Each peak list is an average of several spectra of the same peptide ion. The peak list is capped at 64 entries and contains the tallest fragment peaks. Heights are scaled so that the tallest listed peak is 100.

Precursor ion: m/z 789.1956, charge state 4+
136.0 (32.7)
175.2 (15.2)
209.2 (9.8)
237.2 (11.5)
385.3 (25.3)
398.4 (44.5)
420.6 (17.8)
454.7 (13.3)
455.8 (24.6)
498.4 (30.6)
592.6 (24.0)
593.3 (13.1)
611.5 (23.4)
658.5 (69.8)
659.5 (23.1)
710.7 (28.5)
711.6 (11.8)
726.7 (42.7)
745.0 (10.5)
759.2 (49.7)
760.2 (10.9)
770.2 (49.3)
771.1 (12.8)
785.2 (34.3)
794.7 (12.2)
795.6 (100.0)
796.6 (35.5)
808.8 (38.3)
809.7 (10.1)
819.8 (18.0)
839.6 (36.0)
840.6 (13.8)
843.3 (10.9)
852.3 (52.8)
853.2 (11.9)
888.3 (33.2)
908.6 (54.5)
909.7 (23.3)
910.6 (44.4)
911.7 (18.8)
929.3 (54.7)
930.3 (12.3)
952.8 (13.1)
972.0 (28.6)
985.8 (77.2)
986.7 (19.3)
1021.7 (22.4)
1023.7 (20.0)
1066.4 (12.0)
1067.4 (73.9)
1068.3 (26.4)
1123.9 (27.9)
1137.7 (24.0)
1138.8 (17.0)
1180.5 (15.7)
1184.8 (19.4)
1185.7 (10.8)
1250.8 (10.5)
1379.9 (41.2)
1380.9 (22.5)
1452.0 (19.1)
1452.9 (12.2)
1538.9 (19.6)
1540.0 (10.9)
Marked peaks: imm Y = 136.0 | y1+ = 175.2 | y3+ or b3+ = 385.3 | y6++ = 398.4 | b7++ = 420.6 | b8++ = 455.8 | y4+ or b4+ = 498.4 | b5+ = 611.5 | y5+ = 658.5 | y5+ M+1 = 659.5 | b6+ = 710.7 | b6+ M+1 = 711.6 | y12++ = 726.7 | b13++ = 759.2 | y13++ = 770.2 | y6+ = 795.6 | y6+ M+1 = 796.6 | b14++ = 808.8 | y14++ = 819.8 | b7+ = 839.6 | b7+ M+1 = 840.6 | b15-H2O++ = 843.3 | b15++ = 852.3 | y15++ = 888.3 | y7+ = 908.6 | y7+ M+1 = 909.7 | b8+ = 910.6 | b8+ M+1 = 911.7 | b17++ = 929.3 | y16++ = 952.8 | b18++ = 985.8 | y8+ = 1021.7 | b9+ = 1023.7 | y18++ = 1066.4 | b19++ = 1067.4 | b20++ = 1123.9 | b10+ = 1137.7 | b10+ M+1 = 1138.8 | b21++ = 1180.5 | y9+ = 1184.8 | y9+ M+1 = 1185.7 | b11+ = 1250.8 | b12+ = 1379.9 | b12+ M+1 = 1380.9 | y12+ = 1452.0 | y12+ M+1 = 1452.9 | y13+ = 1538.9 | y13+ M+1 = 1540.0
Sequence: REVILVEALNLEHVSPGIYILHC(cam)LPLR
How sure: very high, 99%
Chemical formula: C144H237N39O38S; Explained intensity: 85%; Order taken from the database: R1-L5, P16-G17, C23-L26

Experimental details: The specimen is from Zea mays. Dissociation method: HCD. Low-resolution MS/MS; allow 0.5 m/z on fragment masses.